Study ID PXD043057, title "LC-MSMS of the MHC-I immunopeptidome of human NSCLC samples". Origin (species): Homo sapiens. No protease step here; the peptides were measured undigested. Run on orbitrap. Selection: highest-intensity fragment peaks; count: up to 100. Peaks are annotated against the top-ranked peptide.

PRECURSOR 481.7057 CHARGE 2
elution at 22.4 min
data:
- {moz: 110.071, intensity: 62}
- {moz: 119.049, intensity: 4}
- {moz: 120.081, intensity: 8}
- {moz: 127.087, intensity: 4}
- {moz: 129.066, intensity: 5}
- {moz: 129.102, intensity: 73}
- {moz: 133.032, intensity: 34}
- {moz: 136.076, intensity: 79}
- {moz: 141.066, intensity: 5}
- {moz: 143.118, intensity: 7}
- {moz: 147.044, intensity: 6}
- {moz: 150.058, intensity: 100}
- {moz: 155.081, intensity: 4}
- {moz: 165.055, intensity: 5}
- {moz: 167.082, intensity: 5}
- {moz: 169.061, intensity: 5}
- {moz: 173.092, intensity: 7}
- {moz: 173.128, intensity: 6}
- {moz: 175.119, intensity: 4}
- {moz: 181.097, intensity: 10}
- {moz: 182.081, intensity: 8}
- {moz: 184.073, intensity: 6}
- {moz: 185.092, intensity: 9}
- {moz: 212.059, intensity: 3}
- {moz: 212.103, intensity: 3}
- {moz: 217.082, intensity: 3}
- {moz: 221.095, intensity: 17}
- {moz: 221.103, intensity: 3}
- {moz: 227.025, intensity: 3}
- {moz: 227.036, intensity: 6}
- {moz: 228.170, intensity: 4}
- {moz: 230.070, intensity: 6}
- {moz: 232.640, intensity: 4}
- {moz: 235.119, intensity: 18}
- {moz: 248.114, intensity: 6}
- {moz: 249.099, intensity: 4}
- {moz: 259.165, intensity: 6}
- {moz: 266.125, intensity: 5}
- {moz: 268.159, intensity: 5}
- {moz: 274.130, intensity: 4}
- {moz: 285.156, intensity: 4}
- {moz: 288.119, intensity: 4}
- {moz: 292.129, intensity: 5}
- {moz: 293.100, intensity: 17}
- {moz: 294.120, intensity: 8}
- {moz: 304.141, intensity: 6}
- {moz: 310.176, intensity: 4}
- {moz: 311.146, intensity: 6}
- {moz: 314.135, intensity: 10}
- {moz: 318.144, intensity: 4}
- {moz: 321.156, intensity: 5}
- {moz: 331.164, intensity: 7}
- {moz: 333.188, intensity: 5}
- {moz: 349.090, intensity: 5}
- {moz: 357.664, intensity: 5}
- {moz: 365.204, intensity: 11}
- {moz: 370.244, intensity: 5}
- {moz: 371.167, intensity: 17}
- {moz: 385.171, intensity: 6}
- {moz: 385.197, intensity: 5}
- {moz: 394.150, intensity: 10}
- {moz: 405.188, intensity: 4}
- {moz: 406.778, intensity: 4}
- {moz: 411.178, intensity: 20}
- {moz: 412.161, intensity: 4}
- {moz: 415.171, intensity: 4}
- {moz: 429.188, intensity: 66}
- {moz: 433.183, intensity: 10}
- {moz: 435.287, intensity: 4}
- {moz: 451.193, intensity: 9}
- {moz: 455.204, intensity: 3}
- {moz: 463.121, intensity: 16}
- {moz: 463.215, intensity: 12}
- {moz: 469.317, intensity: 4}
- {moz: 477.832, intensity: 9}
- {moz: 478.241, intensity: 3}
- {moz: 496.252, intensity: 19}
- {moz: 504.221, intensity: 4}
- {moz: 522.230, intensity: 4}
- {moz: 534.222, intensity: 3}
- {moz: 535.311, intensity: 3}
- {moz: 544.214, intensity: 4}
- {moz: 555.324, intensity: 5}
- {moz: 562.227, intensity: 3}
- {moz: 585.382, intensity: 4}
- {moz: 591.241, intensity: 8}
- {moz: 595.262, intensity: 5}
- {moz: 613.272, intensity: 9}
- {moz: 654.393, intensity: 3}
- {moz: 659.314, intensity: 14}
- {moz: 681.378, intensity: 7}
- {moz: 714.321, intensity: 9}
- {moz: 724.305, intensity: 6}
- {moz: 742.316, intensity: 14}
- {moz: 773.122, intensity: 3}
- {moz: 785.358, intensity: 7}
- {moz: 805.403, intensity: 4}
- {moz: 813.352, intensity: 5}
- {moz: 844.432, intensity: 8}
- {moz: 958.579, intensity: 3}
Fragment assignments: [(150.058, "y1+"), (221.095, "y2+"), (534.222, "y5+"), (292.129, "b2+"), (429.188, "b3+"), (613.272, "b5+"), (742.316, "b6+"), (813.352, "b7+"), (411.178, "b3-H2O+"), (412.161, "b3-NH3+"), (595.262, "b5-H2O+"), (724.305, "b6-H2O+"), (714.321, "a6+"), (785.358, "a7+"), (288.119, "int(SEA)"), (314.135, "int(PSE)"), (385.171, "int(PSEA)"), (451.193, "int(HPSE)"), (110.071, "imm(H)"), (136.076, "imm(Y)")]
Ranked matches: {"YQHPSEAM": "99%"}
Molecular formula: C41H59N11O14S
Error: +0.5 ppm
Protein match: Ubiquitin carboxyl-terminal hydrolase 19 (USP19, O94966)
Residues: 975-982
Observed mass: 961.397 Da
Order not shown by the fragments: Y1-Q2, P4-S5